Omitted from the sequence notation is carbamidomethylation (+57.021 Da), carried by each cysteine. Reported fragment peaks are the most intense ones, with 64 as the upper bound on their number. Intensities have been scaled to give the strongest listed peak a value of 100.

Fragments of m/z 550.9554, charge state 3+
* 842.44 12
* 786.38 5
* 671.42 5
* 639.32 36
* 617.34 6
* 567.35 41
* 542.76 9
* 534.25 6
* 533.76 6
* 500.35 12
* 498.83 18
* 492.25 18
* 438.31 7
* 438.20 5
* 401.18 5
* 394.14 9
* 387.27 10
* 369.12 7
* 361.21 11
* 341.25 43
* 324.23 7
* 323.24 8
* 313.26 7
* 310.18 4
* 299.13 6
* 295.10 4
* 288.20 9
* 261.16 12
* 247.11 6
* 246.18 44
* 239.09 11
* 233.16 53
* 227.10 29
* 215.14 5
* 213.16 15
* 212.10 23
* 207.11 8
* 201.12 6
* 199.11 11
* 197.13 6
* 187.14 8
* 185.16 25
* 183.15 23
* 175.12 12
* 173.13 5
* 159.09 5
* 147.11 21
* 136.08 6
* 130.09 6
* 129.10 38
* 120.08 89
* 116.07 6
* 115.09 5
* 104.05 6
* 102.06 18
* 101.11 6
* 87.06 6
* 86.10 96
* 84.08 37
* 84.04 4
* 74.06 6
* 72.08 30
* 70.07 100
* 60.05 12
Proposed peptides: {"KIVPEPNSFFMDVK": 0.99}
Calculated mass: 1649.8487 Da | Intensity explained: 76% | Backbone bonds with an ion: 9 of 13 | Organism: Cryptococcus neoformans | Residues whose order the peaks leave open: K1-V3, P6-S8
Labelled peaks: 60.05 (imm S), 70.07 (imm P), 72.08 (imm V), 74.06 (y1^2+), 84.04 (imm E-18), 84.08 (imm K-17), 86.10 (imm L/I), 87.06 (imm N), 101.11 (a1), 102.06 (imm E), 104.05 (imm M), 120.08 (imm F), 129.10 (y1-18), 130.09 (y1-17), 147.11 (y1), 185.16 (int(IV-28)), 197.13 (int(VP)), 199.11 (int(PE-28)), 212.10 (int(PN)), 213.16 (int(IV)), 227.10 (int(PE)), 246.18 (y2), 299.13 (int(PNS)), 313.26 (a3), 323.24 (b3-18), 324.23 (b3-17), 341.25 (b3), 361.21 (y3), 394.14 (int(FMD)), 438.20 (int(PEPN)), 438.31 (b4), 492.25 (y4), 533.76 (y9-18^2+), 534.25 (y9-17^2+), 542.76 (y9^2+), 567.35 (b5), 639.32 (y5), 786.38 (y6)

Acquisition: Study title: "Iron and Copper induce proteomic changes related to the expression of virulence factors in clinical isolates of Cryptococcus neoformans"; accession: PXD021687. The origin of the sample is Cryptococcus neoformans VNI. Conditions of this sample: strain: clinical isolate 2807 (VNI); material: cytoplasmic protein extract of yeast cells; medium: minimal medium. Cleaved with trypsin. The instrument used was Q Exactive HF.